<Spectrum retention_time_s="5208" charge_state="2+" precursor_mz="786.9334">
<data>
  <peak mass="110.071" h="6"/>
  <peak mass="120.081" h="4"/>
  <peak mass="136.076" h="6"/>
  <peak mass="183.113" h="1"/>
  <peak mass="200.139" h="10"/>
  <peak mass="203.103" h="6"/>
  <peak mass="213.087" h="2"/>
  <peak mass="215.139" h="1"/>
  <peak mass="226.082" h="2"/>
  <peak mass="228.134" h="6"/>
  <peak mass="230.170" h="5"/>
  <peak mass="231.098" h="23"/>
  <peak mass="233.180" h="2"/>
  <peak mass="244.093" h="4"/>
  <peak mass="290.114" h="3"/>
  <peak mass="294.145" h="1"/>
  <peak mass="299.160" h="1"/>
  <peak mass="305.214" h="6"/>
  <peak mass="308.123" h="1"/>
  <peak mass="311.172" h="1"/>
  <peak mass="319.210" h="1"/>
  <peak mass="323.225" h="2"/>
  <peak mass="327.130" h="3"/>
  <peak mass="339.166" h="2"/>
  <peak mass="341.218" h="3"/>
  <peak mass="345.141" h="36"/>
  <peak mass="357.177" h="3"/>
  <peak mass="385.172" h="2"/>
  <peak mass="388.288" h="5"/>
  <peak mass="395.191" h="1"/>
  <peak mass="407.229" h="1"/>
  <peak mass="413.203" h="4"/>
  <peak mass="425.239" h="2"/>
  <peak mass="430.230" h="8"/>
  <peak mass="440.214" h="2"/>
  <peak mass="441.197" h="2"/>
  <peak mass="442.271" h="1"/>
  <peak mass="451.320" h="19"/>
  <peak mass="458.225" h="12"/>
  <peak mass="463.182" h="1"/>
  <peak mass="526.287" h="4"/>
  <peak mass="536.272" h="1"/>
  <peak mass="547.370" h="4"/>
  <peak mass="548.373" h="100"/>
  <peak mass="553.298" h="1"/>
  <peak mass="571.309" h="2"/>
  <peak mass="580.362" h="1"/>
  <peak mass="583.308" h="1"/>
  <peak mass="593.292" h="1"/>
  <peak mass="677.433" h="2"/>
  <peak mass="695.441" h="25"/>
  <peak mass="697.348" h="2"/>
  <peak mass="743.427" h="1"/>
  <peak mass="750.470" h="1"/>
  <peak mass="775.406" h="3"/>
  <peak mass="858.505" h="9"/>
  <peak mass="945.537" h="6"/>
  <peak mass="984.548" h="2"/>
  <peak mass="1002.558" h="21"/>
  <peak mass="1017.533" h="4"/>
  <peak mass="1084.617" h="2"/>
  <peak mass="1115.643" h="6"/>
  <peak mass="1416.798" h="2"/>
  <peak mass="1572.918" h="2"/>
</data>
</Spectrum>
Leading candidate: TENLLGSYFPK[TMTpro], probability 0.99
Modified residues: a TMTpro tag on K11; Chemical formula: C67[13C]7H114N14[15N]2O21; Cleavages seen: 9 of 10; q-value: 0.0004; Protein match: Proteasome activator complex subunit 1 (Psme1, Q63797); Organism: Rattus norvegicus; Order not shown by the fragments: T1-E2
Interpreted peaks: {"451.32": "y1", "548.37": "y2", "695.44": "y3", "858.51": "y4", "945.54": "y5", "1002.56": "y6", "1115.64": "y7", "231.10": "b2", "345.14": "b3", "458.23": "b4", "571.31": "b5", "677.43": "y3-H2O", "984.55": "y6-H2O", "213.09": "b2-H2O", "327.13": "b3-H2O", "440.21": "b4-H2O", "441.20": "b4-NH3", "553.30": "b5-H2O", "697.35": "b7-H2O", "203.10": "a2", "430.23": "a4", "200.14": "internal-NL-CO", "226.08": "internal-EN-H2O", "228.13": "internal-NL", "244.09": "internal-EN", "290.11": "internal-GSY-H2O", "308.12": "internal-GSY", "339.17": "internal-ENL-H2O", "341.22": "internal-NLL", "357.18": "internal-ENL", "120.08": "F immonium", "136.08": "Y immonium", "305.21": "cleaved tag"}

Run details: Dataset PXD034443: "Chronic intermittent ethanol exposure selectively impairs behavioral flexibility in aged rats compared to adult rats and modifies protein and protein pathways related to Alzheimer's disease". The biological source of the sample is Rattus norvegicus. The sample: material: hippocampus; time: young adult (8 weeks old at start); tmt mix: ethanol gavage and water gavage rats; fraction: 3. The protease here was trypsin. Data acquired on Q Exactive HF.